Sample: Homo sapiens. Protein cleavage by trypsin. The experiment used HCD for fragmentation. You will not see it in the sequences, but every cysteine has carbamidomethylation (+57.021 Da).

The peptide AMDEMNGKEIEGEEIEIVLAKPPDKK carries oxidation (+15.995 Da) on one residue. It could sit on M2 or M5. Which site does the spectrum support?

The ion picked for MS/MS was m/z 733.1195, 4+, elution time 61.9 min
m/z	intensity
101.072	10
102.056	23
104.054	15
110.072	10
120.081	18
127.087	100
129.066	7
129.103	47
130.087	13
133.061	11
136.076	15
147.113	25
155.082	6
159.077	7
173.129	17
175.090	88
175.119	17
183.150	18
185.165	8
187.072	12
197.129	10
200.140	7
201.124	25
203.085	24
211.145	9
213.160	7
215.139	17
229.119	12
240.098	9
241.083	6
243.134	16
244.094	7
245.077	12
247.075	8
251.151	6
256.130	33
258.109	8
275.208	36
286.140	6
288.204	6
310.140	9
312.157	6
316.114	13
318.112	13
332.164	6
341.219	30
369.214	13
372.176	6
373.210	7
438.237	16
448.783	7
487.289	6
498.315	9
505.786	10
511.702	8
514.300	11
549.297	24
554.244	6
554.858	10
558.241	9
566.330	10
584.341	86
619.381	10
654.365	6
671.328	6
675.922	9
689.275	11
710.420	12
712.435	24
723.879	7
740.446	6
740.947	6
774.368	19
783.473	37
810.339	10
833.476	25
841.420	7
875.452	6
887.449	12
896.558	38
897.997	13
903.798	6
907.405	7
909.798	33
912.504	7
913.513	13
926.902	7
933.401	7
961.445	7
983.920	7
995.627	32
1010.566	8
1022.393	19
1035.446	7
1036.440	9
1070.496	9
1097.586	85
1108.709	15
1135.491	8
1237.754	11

The fragment evidence, b(2) at 203.085, b(3) at 318.112 and y(24)+++ at 909.798, agrees with M5 but not with M2. The modified site is M5, giving AMDEM(ox)NGKEIEGEEIEIVLAKPPDKK.

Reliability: 99%
Peak identities: 102.056 is imm E, 104.054 is imm M, 129.103 is y(1)-H2O, 130.087 is y(1)-NH3, 147.113 is y(1), 159.077 is int EG-CO, 175.090 is a(2), 185.165 is int IV-CO, 187.072 is int EG, 200.140 is int AK, 203.085 is b(2), 213.160 is int IV, 215.139 is int EI-CO, 243.134 is int EI, 245.077 is int DE, 247.075 is int MD, 275.208 is y(2), 310.140 is int PPD, 316.114 is int EGE, 318.112 is b(3), 372.176 is int EIE, 373.210 is y(3)-NH3, 438.237 is int KPPD, 448.783 is y(8)++, 487.289 is y(4), 498.315 is y(9)++, 511.702 is b(9)++, 554.858 is y(10)++, 566.330 is y(5)-H2O, 584.341 is y(5), 619.381 is y(11)++, 675.922 is y(12)++, 712.435 is y(6), 740.446 is y(13)++, 740.947 is y(13)++ M+1, 783.473 is y(7), 833.476 is y(15)++, 896.558 is y(8), 897.997 is y(16)++, 909.798 is y(24)+++, 995.627 is y(9), 1022.393 is b(9), 1108.709 is y(10), 1237.754 is y(11)